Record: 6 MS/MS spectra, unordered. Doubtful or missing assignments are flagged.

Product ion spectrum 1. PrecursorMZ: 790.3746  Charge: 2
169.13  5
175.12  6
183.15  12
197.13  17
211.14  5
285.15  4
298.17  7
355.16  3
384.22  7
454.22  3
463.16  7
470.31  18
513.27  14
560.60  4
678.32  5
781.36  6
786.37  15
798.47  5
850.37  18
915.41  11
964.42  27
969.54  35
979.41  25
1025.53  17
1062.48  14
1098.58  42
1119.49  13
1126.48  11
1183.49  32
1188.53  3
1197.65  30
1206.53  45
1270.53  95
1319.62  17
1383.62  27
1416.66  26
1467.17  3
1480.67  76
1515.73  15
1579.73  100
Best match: VPISGFEGDNM[+15.9949]IER, very high, 99%
PTMs: oxidation on M11
Intensity explained: 69%
Bond coverage: 9 of 13
Interpreted peaks: 175.12 y1+, 678.32 y5+, 850.37 y7+, 979.41 y8+, 1126.48 y9+, 1183.49 y10+, 1270.53 y11+, 1383.62 y12+, 1480.67 y13+, 197.13 b2+, 786.37 y7-CH4SO+, 915.41 y8-CH4SO+, 1062.48 y9-CH4SO+, 1119.49 y10-CH4SO+, 1206.53 y11-CH4SO+, 1319.62 y12-CH4SO+, 1416.66 y13-CH4SO+, 169.13 a2+, 781.36 parent-H2O++, 1579.73 parent+, 298.17 PIS internal

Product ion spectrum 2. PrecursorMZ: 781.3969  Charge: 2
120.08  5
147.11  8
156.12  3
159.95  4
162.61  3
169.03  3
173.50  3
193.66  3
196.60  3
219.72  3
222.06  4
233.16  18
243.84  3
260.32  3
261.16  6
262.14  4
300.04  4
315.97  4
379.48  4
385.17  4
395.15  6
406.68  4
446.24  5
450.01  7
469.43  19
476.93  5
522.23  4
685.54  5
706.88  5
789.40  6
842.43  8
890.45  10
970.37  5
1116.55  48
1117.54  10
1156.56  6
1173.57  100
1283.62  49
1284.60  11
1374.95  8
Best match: FLQGPETDQATVQK, moderate, 75% / FLQGPDTDKNEVAK, very low, 15%
More than one peptide fits the precursor and some of the fragments.
Interpreted peaks (first sequence): 147.11 y1+, 789.40 y7+, 890.45 y8+, 1116.55 y10+, 1173.57 y11+, 261.16 b2+, 446.24 b4+, 1283.62 y12-H2O+, 1284.60 y12-NH3+, 233.16 a2+, 385.17 GPET internal, 120.08 immonium F

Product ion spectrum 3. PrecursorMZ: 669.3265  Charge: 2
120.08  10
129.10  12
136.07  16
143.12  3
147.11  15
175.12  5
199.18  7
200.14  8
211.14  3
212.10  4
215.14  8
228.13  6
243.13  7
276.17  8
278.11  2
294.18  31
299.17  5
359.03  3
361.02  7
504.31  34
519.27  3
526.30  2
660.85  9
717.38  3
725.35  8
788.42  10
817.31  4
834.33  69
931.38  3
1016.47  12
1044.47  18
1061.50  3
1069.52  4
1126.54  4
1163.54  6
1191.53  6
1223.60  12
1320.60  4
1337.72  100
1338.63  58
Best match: NPGSVNQDPIFK, carrying a sodium ion in place of a proton (+21.982 Da) at an undetermined site, high, 90%
Interpreted peaks: 147.11 y1+, 294.18 y2+, 504.31 y4+, 1069.52 y9+, 1126.54 y10+, 1223.60 y11+, 212.10 b2+, 834.33 b8+, 931.38 b9+, 1044.47 b10+, 1191.53 b11+, 129.10 y1-H2O+, 817.31 b8-NH3+, 1016.47 a10+, 1163.54 a11+, 211.14 PI internal, 120.08 immonium F

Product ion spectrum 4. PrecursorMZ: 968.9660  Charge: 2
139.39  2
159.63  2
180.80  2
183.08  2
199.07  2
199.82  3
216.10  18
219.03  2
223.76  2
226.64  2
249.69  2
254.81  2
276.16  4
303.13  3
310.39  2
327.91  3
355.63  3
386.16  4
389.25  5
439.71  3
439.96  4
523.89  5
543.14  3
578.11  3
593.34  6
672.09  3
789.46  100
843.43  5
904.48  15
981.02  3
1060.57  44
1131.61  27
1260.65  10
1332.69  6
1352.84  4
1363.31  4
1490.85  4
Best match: SQSTSDAEAGVDPVGFLTR, very high, 99%
PTMs: none
Intensity explained: 76%
Bond coverage: 10 of 18
Interpreted peaks: 276.16 y2+, 389.25 y3+, 593.34 y5+, 789.46 y7+, 904.48 y8+, 1060.57 y10+, 1131.61 y11+, 1260.65 y12+, 216.10 b2+, 303.13 b3+, 199.07 b2-NH3+, 386.16 b4-H2O+

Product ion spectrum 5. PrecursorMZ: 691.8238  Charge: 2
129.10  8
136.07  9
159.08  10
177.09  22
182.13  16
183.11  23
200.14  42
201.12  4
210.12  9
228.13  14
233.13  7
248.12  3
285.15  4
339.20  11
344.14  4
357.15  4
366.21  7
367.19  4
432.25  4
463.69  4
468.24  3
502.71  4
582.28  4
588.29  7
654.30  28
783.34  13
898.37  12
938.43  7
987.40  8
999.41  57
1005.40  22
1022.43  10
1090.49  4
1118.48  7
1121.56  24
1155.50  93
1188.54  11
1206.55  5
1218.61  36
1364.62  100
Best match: QVGVTDEPSSIASA plus a sodium ion in place of a proton (+21.982 Da), site not determined, high, 90%
Interpreted peaks: 177.09 y2+, 248.12 y3+, 783.34 y8+, 898.37 y9+, 999.41 y10+, 1155.50 y12+, 228.13 b2+, 285.15 b3+, 1022.43 b10+, 1206.55 b12+, 159.08 y2-H2O+, 210.12 b2-H2O+, 366.21 b4-H2O+, 367.19 b4-NH3+, 468.24 b5-NH3+, 582.28 b6-H2O+, 1005.40 b10-NH3+, 1118.48 b11-NH3+, 1188.54 b12-H2O+, 200.14 a2+, 183.11 VT-H2O internal, 201.12 VT internal

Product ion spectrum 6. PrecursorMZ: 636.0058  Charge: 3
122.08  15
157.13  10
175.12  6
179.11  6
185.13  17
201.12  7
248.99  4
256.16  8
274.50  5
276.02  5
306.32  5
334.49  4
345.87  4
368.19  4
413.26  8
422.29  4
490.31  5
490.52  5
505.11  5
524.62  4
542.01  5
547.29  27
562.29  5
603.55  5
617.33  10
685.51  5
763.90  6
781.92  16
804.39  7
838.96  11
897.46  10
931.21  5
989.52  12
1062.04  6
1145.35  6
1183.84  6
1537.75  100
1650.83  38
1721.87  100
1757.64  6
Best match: LAAIGEDLLAIAADQPFR with a sodium ion in place of a proton (+21.982 Da); the site is not settled, low, 40%
Interpreted peaks: 175.12 y1+, 547.29 y4+, 804.39 y7+, 1537.75 y14+, 1650.83 y15+, 1721.87 y16+, 185.13 b2+, 256.16 b3+, 989.52 b10+, 157.13 a2+

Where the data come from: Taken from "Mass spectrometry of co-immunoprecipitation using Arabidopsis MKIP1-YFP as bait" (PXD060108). The analysed material came from Arabidopsis thaliana. Proteolytic enzyme: trypsin. Spectra from Q Exactive. Fragment peaks have been charge-reduced to 1+ wherever their charge could be determined.